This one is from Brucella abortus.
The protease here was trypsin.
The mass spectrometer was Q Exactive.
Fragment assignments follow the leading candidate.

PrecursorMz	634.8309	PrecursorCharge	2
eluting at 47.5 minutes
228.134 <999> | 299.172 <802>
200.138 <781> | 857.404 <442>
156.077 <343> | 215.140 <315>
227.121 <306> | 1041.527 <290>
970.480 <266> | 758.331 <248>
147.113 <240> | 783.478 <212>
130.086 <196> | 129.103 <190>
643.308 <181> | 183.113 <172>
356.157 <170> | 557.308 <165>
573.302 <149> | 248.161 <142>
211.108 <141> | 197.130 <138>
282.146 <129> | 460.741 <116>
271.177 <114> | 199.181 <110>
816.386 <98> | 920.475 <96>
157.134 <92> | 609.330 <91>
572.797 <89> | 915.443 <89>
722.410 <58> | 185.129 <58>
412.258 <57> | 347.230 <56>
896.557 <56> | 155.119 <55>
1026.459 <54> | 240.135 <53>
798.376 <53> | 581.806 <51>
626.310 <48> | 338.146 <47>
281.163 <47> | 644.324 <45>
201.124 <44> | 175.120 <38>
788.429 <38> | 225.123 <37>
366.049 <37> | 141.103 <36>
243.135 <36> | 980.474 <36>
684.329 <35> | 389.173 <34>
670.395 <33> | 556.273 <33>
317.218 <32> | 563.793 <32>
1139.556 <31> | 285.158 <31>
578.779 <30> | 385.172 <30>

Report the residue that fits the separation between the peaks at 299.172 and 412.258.
The match is leucine or isoleucine (L/I): gap 113.086, residue mass 113.084.

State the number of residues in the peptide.
A total of 12 residues.

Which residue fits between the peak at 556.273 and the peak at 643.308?
With a residue mass of 87.032, serine (S) matches the gap of 87.035.

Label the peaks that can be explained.
156.08 is y1 +H; 356.16 is y3 +EA; 556.27 is y5 +SI; 643.31 is y6 +S; 758.33 is y7 +D; 857.40 is y8 +V; 970.48 is y9 +I; 1041.53 is y10 +A; 228.13 is b2 +NL; 299.17 is b3 +A; 412.26 is b4 +I; 338.15 is y3-H2O; 211.11 is b2-NH3; 281.16 is b3-H2O; 282.15 is b3-NH3; 609.33 is b6-NH3; 200.14 is a2; 271.18 is a3; 626.31 is p-NH3++; 157.13 is LA-CO internal; 183.11 is SI-H2O internal; 185.13 is LA internal; 201.12 is SI internal; 215.14 is IE-CO internal; 225.12 is IE-H2O internal; 243.14 is IE internal

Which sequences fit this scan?
NLAIVDSSIEAH
Est. probability: 99%
Alternatives: n/a

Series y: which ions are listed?
y1, y3, y5, y6, y7, y8, y9 and y10.